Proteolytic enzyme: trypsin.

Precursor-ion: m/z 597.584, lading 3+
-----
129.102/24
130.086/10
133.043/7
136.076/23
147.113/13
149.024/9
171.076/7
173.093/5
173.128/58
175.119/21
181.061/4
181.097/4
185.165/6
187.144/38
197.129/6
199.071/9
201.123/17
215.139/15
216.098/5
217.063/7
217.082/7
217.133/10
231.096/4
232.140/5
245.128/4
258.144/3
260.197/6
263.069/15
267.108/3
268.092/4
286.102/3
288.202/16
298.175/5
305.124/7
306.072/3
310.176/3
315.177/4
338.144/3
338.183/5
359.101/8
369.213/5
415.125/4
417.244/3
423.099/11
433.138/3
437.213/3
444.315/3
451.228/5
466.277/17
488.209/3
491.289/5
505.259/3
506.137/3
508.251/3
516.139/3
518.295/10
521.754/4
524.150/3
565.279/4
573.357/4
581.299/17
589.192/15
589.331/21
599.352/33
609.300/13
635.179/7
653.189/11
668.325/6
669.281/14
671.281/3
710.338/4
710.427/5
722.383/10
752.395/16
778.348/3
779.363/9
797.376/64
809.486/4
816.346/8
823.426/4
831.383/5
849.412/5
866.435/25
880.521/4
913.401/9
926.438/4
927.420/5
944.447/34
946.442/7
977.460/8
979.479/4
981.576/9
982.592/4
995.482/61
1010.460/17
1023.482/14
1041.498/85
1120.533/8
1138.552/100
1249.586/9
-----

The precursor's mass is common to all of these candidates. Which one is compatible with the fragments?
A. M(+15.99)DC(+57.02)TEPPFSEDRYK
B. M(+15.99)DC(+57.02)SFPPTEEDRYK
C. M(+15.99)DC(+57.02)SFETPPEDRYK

Option A, M(+15.99)DC(+57.02)TEPPFSEDRYK.

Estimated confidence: 99%
Interpreted peaks: 129.10: y1-H2O+ | 130.09: y1-NH3+ | 133.04: C(cam) immonium | 136.08: Y immonium | 147.11: y1+ | 199.07: b2-CH4SO+ | 263.07: b2+ | 310.18: y2+ | 359.10: b3-CH4SO+ | 423.10: b3+ | 466.28: y3+ | 488.21: internal-SEDR | 506.14: b4-H2O+ | 524.15: b4+ | 581.30: y4+ | 589.19: b5-CH4SO+ | 635.18: b5-H2O+ | 653.19: b5+ | 779.36: y6-H2O+ | 797.38: y6+ | 926.44: y7-H2O+ | 927.42: y7-NH3+ | 944.45: y7+ | 1023.48: y8-H2O+ | 1041.50: y8+ | 1120.53: y9-H2O+ | 1138.55: y9+ | 1249.59: y10-H2O+
Looks chimeric with: TVENYATEIR (2+), giving 175.12: y1+ | 201.12: b2+ | 288.20: y2+ | 417.24: y3+ | 518.30: y4+ | 589.33: y5+ | 752.40: y6+ | 866.44: y7+ | 995.48: y8+